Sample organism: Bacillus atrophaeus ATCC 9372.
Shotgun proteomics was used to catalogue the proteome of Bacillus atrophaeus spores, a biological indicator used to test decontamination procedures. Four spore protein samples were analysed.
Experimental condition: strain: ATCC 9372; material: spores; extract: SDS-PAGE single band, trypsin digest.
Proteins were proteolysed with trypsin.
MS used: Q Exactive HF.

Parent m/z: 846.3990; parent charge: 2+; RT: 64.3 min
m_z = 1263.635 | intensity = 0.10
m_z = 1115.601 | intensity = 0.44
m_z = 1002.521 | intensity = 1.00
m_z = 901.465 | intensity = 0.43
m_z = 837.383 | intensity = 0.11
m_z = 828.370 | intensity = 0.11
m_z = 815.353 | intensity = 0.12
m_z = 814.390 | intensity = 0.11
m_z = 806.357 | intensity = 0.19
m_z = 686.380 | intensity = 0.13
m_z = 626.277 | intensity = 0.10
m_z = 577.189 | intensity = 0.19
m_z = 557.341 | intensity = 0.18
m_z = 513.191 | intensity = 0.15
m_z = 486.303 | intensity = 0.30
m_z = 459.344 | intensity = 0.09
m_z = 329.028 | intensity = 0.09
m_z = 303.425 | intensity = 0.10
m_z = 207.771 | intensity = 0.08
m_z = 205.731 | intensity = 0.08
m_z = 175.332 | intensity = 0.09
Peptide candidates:
1. GDADAM[Oxidation]ITGGTEAPLTR [strong, 90%]
Chemical formula: C68H114N20O28S; Monoisotopic mass: 1690.7832 Da; Precursor error: +0.1 ppm; Bond coverage: 6 of 16; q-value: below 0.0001; Protein match: 3-oxoacyl-[acyl-carrier-protein] synthase 2 (BATR1942_03300, A0ABM5LV39); Species: Bacillus atrophaeus; Neutral mass: 1690.783 Da
Ions assigned:
486.303,y4+
513.191,b6-CH4SO+
557.341,y5+
577.189,b6+
626.277,b7-CH4SO+
686.380,y6+
837.383,p-H2O++
901.465,y9+
1002.521,y10+
1115.601,y11+